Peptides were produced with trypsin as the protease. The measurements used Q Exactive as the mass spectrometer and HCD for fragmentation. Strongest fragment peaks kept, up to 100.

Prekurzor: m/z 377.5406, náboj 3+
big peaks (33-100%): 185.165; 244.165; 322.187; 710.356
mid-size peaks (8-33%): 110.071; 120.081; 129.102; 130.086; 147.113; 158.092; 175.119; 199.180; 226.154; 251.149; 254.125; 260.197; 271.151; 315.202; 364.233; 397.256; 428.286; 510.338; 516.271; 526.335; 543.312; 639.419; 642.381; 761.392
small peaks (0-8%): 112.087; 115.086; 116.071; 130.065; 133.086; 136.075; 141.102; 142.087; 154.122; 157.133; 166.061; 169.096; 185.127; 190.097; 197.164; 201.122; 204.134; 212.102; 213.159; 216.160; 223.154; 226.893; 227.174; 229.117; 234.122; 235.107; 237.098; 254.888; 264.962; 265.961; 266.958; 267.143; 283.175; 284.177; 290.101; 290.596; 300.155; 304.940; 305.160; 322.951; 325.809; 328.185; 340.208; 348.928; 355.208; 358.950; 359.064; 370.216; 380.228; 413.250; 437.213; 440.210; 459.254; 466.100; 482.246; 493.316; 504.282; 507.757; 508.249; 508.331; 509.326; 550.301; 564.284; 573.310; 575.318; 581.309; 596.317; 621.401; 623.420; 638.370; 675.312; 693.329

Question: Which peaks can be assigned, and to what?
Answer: Imm-R-NH3 112.087; Imm-F 120.081; y1-NH3 158.092; y1 175.119; y2-NH3 305.160; y2 322.187; b3 370.216; y3 437.213; int. PNLD 440.210; y7²⁺ 459.254; int. NRPN 482.246; y8-NH3²⁺ 507.757; y8²⁺ 516.271; y4 550.301; b5-NH3 564.284; b5 581.309; y6 761.392

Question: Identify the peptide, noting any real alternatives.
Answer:
1. VNRPNLDFR, probability 99%

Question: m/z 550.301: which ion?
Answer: What appears at m/z 550.301 is y4, namely the last 4 residues (LDFR), charge 1+.

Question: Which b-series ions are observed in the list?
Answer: b3 and b5.

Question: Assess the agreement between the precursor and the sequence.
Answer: Compared with the calculated m/z (377.5404), the error amounts to +0.6 ppm.